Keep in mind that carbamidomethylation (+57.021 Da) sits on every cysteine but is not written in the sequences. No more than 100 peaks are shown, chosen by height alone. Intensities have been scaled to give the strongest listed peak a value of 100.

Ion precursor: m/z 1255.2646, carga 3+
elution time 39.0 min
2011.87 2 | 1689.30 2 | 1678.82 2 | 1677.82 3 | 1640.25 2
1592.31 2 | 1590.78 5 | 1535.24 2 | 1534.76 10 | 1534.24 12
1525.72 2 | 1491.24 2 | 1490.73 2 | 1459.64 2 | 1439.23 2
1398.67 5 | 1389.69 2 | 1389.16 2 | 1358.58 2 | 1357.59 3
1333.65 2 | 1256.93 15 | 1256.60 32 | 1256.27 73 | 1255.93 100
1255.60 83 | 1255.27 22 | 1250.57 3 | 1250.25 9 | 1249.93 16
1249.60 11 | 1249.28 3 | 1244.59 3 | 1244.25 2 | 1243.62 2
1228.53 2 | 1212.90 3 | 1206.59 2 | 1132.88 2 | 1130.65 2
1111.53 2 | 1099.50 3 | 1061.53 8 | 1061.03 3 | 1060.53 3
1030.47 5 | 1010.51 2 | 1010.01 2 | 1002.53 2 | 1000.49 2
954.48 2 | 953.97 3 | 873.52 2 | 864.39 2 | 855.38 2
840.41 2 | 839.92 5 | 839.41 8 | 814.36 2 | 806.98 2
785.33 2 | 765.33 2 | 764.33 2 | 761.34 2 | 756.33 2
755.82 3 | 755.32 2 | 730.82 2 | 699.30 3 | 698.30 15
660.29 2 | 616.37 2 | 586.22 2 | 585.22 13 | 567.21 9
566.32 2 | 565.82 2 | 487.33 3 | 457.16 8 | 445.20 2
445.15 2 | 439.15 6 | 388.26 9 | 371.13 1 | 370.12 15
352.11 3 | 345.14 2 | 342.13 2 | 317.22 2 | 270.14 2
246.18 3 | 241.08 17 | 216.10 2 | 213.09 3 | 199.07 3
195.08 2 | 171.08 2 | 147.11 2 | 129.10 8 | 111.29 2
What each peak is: 129.10: y1-H2O, 147.11: y1, 213.09: a2, 216.10: int. SQ, 241.08: b2, 246.18: y2, 317.22: y3, 342.13: a3, 352.11: b3-H2O, 370.12: b3, 371.13: b3 iso1, 388.26: y4, 439.15: b4-H2O, 457.16: b4, 487.33: y5, 565.82: y10^2+, 566.32: y10^2+ iso1, 567.21: b5-H2O, 585.22: b5, 586.22: b5 iso1, 616.37: y6, 698.30: b6, 699.30: b6 iso1, 764.33: b14-H2O^2+, 785.33: b7, 814.36: b15-NH3^2+, 839.41: y15^2+, 839.92: y15^2+ iso1, 840.41: y15^2+ iso2, 864.39: b16-H2O^2+, 873.52: y8, 1002.53: y9, 1010.01: y18^2+, 1010.51: y18^2+ iso1, 1060.53: y19^2+, 1061.03: y19^2+ iso1, 1099.50: b10, 1130.65: y10, 1228.53: b11, 1249.28: p-H2O^3+, 1249.60: p-NH3^3+, 1249.93: p-NH3^3+ iso1, 1250.25: p-NH3^3+ iso2, 1255.27: p^3+, 1255.60: p^3+ iso1, 1255.93: p^3+ iso2, 1256.27: p^3+ iso3, 1357.59: b12, 1389.16: y25-NH3^2+, 1590.78: y14, 1677.82: y15, 1678.82: y15 iso1, 1689.30: y31-NH3^2+
Potential peptides:
1. (pyro)-QEESQISGKEEETSVTILDSSEEDKEKEEVAAVK (99%)
Intensity explained: 75% | Bonds covered: 22 of 33 | From protein: Sperm surface protein Sp17 (SPA17, Q15506) | Location: 87-120 | Species: Homo sapiens | Precursor neutral mass: 3762.772 Da | Stretches of unproven order: Q1-E2, G8-E10, T13-V15, I17-D19, S21-D24, K27-E28

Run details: The sample under study is from Homo sapiens. Protease used: trypsin. Ions fragmented via HCD.